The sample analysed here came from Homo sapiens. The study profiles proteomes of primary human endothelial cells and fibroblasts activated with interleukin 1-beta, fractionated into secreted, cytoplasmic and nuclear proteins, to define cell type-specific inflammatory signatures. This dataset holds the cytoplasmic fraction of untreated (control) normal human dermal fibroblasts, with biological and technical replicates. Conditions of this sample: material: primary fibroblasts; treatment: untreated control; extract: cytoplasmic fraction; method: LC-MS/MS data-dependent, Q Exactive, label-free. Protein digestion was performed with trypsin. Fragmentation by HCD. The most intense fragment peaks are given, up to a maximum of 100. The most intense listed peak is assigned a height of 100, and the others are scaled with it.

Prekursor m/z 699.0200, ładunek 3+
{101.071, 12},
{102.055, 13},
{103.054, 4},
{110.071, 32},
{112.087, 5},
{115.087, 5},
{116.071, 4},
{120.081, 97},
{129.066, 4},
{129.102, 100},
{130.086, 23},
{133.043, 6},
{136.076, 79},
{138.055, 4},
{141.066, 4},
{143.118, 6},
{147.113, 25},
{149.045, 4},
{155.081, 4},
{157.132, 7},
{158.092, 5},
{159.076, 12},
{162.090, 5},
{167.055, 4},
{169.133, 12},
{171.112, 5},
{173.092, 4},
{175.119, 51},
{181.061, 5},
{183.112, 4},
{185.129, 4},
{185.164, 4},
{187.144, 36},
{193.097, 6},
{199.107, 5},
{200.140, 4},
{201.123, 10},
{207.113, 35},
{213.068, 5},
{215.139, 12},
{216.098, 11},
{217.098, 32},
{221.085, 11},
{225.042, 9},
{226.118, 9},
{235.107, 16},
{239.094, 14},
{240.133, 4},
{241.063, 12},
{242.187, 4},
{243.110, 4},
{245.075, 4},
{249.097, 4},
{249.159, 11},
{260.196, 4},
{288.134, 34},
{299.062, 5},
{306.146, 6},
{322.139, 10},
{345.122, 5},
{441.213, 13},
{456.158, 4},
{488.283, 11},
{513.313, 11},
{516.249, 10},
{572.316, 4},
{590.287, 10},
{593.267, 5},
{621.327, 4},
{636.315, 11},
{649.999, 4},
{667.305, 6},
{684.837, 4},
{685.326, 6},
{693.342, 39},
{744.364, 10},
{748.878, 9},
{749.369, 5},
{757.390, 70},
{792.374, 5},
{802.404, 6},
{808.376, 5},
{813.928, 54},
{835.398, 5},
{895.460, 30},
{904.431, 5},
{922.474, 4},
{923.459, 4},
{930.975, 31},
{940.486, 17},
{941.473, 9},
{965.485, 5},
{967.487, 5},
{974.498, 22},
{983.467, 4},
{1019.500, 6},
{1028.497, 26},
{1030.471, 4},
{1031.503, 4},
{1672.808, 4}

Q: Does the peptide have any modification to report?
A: No reportable modification.

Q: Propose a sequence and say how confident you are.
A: FSAYIKNSRPEANEALER
Est. probability: 90%

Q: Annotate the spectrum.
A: Imm-E = 102.055 | Imm-R-NH3 = 112.087 | Imm-F = 120.081 | Imm-Y = 136.076 | internal SA-H2O = 141.066 | internal AL-CO = 157.132 | y_1-NH3 = 158.092 | internal SA = 159.076 | y_1 = 175.119 | internal AL = 185.129 | a_2 = 207.113 | b_2-H2O = 217.098 | b_2 = 235.107 | internal IK = 242.187 | b_3-H2O = 288.134 | b_3 = 306.146 | internal SAY = 322.139 | y_4 = 488.283 | y_11^2+ = 636.315 | y_17^3+ = 649.999 | y_12-NH3^2+ = 684.837 | y_12^2+ = 693.342 | y_13-NH3^2+ = 748.878 | y_13^2+ = 757.390 | y_7 = 802.404 | y_14^2+ = 813.928 | y_15^2+ = 895.460 | y_16-NH3^2+ = 922.474 | y_16^2+ = 930.975 | y_17-H2O^2+ = 965.485 | y_17^2+ = 974.498 | y_9 = 1028.497